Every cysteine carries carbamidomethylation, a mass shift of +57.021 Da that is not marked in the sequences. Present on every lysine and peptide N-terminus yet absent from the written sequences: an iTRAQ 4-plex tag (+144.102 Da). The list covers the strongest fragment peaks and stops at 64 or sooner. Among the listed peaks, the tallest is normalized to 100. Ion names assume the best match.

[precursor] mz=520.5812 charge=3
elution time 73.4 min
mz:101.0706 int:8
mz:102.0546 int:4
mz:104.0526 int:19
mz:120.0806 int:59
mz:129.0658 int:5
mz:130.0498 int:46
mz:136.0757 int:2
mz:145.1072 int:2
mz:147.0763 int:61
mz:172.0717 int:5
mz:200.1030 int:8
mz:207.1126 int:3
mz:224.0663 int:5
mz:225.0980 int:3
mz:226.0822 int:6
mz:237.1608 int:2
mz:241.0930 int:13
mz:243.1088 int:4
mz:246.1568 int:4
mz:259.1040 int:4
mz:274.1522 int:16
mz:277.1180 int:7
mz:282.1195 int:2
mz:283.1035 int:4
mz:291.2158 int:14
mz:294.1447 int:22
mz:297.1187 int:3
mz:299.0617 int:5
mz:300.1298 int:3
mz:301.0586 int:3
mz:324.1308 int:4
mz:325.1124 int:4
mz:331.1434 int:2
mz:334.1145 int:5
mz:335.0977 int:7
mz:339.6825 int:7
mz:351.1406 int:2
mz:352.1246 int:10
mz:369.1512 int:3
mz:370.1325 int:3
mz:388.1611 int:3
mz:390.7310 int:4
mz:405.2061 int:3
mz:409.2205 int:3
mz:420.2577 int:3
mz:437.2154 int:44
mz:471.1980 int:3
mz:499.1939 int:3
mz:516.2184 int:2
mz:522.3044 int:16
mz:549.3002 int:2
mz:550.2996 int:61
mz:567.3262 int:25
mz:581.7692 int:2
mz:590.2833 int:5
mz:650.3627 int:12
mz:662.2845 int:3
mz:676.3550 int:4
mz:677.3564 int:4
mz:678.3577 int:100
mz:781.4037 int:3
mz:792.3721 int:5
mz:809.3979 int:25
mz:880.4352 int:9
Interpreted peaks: 147.08: y1, 294.14: y2, 274.15: b1, 437.22: b2, 550.30: b3, 678.36: b4, 809.40: b5, 880.44: b6, 129.07: y1-H2O, 130.05: y1-NH3, 277.12: y2-NH3, 662.28: y6-H2O, 792.37: b5-NH3, 246.16: a1, 409.22: a2, 522.30: a3, 650.36: a4, 781.40: a5, 172.07: internal NG, 200.10: internal AQ, 241.09: internal NGS-H2O, 243.11: internal QN, 259.10: internal NGS, 300.13: internal QNG, 331.14: internal QMA, 101.07: imm Q, 102.05: imm E, 104.05: imm M, 120.08: imm F, 136.08: imm Y
ID: EYLQMAQNGSFQ, probability 0.99
Monoisotopic mass: 1558.7208 Da; Error: +0.6 ppm; Matched intensity: 78%; Bond coverage: 8 of 11; Protein: Cysteine--tRNA ligase, cytoplasmic (CARS1, P49589); Residues: 737-748; Taxon: Homo sapiens; Observed mass: 1558.722 Da; Order not fixed by the main ion series: Q7-S10

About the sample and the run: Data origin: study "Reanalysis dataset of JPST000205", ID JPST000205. The sample derives from Homo sapiens. Recorded for this sample: strain: HCT116; material: cells; health: colorectal cancer; itraq mix: metastatic clone (116, 117) vs non-metastatic parent clone (114, 115). Proteins were digested with trypsin. Data acquired on LTQ Orbitrap Velos.